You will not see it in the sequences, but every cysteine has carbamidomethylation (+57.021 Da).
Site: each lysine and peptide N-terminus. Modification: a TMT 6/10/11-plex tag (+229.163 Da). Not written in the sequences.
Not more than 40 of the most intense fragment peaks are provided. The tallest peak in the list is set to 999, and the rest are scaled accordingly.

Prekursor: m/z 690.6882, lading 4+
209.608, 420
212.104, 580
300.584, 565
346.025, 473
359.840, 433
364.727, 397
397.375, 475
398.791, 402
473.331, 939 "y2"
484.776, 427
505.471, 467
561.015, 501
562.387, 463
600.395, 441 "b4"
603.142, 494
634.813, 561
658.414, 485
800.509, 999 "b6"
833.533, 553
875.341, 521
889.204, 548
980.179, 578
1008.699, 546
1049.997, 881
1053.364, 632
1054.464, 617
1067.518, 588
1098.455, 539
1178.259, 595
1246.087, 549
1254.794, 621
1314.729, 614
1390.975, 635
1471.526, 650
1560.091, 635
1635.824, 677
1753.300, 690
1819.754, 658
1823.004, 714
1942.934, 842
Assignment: LLSGVTIAQGGVLPNIQAVLLPK
How sure: weak, 60%
Other contenders: anything else [weak, 40%]
Precursor neutral mass: 2758.724 Da

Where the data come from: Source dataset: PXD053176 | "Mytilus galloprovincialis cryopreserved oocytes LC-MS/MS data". The sample was obtained from Mytilus galloprovincialis. Sample conditions: material: oocytes; multiplexed conditions: seawater control, DMSO 1.5 M, ethylene glycol 1.5 M, each cryoprotectant with flash freezing or monitored slow freezing; fraction: 8. The enzyme used for digestion was trypsin. What were the spectra measured on? LTQ Orbitrap Elite.